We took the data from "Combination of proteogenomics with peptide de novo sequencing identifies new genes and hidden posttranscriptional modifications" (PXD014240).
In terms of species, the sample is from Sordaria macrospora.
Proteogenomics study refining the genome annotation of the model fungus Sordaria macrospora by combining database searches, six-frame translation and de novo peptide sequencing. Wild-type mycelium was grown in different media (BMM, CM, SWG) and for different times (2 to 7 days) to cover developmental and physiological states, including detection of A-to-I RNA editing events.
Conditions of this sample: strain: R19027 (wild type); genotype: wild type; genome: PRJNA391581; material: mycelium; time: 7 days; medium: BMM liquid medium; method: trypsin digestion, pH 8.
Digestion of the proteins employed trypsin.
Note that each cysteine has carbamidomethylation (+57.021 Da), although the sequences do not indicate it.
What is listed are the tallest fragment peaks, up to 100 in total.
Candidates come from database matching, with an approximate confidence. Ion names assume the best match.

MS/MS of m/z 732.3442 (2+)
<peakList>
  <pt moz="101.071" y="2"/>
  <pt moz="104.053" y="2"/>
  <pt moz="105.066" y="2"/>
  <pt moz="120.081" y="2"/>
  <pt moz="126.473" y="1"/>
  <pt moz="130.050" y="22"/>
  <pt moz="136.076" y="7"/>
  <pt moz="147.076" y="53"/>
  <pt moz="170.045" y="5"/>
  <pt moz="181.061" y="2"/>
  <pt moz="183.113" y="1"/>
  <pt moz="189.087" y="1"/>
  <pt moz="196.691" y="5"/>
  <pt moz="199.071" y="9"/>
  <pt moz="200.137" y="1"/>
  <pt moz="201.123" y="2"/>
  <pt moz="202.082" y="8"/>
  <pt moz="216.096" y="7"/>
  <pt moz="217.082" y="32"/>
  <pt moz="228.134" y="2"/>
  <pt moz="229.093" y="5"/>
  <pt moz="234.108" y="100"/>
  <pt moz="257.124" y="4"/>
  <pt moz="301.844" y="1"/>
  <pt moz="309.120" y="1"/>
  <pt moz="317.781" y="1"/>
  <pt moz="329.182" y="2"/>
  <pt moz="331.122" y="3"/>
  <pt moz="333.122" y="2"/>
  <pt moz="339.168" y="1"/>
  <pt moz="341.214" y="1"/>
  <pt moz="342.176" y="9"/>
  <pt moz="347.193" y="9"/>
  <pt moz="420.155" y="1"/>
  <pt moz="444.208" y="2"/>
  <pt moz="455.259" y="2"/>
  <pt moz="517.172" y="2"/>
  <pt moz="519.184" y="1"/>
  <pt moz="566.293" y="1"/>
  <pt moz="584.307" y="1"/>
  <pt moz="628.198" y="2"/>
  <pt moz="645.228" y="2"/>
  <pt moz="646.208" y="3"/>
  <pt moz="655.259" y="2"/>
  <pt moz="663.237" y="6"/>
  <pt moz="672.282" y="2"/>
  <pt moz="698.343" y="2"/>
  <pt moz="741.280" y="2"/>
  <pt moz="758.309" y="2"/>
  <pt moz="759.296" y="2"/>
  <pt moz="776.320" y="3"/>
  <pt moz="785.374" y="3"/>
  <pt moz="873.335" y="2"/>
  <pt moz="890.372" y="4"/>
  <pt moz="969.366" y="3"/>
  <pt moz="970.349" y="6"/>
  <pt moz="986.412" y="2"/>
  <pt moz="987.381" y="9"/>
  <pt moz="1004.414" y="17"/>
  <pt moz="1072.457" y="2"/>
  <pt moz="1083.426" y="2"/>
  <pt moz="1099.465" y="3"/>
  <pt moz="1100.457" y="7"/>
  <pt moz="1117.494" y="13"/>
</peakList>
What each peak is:
  234.11 y2
  147.08 y1
  217.08 y2-17
  130.05 y1-17
  1004.41 b10
  1117.49 b11
  987.38 b10-17
  342.18 int(LNN)
  347.19 y3
  202.08 b3
  216.10 y2-18
  1100.46 b11-17
  663.24 b7
  229.09 int(NN)
  890.37 b9
  646.21 b7-17
  776.32 b8
  331.12 int(SNE)
  645.23 b7-18
  201.12 int(IS)
  455.26 int(LNNI)
  759.30 b8-17
  101.07 imm. Q
  104.05 imm. M
  333.12 b4
  329.18 y3-18
  873.34 b9-17
  228.13 int(LN)
  986.41 b10-18
  758.31 b8-18
  517.17 b6-17
  444.21 int(SNEL)
  420.16 b5
  183.11 int(IS-18)
  200.14 int(LN-28)
Best hit: SGGMSNELNNIISQ
How sure: 99%
Theoretical neutral mass: 1462.6722 Da
Precursor error: +1.1 ppm
Intensity explained: 81%
Backbone bonds with an ion: 10 of 13
Protein: ATP citrate synthase (acl1, A0A8S8ZNB4)
Position in protein: 223-236
Cleavage: one end was not made by the enzyme
Residues the ladder does not order: S1-G3, N6-E7